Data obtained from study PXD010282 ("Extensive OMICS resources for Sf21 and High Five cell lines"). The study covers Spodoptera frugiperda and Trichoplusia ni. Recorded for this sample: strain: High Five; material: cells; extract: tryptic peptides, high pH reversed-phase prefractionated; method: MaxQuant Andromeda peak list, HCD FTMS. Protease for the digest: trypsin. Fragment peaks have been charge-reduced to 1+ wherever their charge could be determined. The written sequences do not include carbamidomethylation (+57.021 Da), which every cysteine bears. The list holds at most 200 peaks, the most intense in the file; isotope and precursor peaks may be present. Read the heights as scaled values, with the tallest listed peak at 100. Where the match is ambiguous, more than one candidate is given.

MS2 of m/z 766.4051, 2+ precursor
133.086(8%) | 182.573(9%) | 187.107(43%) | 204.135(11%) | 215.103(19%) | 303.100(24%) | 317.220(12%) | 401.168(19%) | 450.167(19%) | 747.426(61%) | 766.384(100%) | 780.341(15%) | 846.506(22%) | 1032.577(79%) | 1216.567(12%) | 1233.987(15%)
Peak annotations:
747.426 → y7
1032.577 → y9 +WV
215.103 → b2 +DV
401.168 → b4 +EG
187.107 → a2
Ranked matches:
1. DVEGVWVSVSDVLK (90%)
Formula: C69H110N16O23; Theoretical neutral mass: 1530.7930 Da; Error: +1.7 ppm; Intensity explained: 47%; Bond coverage: 4 of 13; Order not shown by the fragments: D1-V2, E3-G4, W6-V7, S8-K14